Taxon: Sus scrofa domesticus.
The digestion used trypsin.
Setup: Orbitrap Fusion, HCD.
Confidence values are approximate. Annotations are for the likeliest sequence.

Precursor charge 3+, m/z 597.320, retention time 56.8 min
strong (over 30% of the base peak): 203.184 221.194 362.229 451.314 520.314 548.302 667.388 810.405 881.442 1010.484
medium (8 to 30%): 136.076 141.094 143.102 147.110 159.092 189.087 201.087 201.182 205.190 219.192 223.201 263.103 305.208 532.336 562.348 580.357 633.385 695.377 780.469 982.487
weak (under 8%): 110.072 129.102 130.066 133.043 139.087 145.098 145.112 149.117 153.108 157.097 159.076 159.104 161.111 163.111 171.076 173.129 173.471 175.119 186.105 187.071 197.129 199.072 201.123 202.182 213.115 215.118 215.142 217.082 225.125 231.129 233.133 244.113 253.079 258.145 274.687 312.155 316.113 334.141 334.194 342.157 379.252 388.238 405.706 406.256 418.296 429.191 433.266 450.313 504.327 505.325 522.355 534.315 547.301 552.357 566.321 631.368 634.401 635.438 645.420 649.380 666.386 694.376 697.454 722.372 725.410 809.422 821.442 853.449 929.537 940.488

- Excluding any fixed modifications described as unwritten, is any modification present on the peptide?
  Yes, namely an iTRAQ 8-plex tag on the N-terminus and an iTRAQ 8-plex tag on K10.

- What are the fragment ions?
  [(451.314, "y1"), (580.357, "y2"), (667.388, "y3"), (334.194, "y3²⁺"), (780.469, "y4"), (362.229, "b1"), (548.302, "b2"), (695.377, "b3"), (810.405, "b4"), (881.442, "b5"), (1010.484, "b6"), (562.348, "y2-H2O"), (649.380, "y3-H2O"), (520.314, "a2"), (853.449, "a5"), (982.487, "a6"), (159.076, "internal DA-CO"), (173.129, "internal LS-CO"), (187.071, "internal DA"), (189.087, "internal SE-CO"), (199.072, "internal SE-H2O"), (201.087, "internal AE"), (201.123, "internal LS"), (217.082, "internal SE"), (263.103, "internal FD"), (316.113, "internal DAE"), (429.191, "internal DAEL"), (159.092, "immonium W")]

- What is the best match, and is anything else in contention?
  [+304.2054]-GWFDAELSEK[+304.2054]
How sure: almost certain

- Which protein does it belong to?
  Phosphoglycerate mutase (PGAM2, B5KJG2), residues 24 to 33 (other genes whose proteins hold it: 1).

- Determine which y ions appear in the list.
  y1, y2, y3 and y4.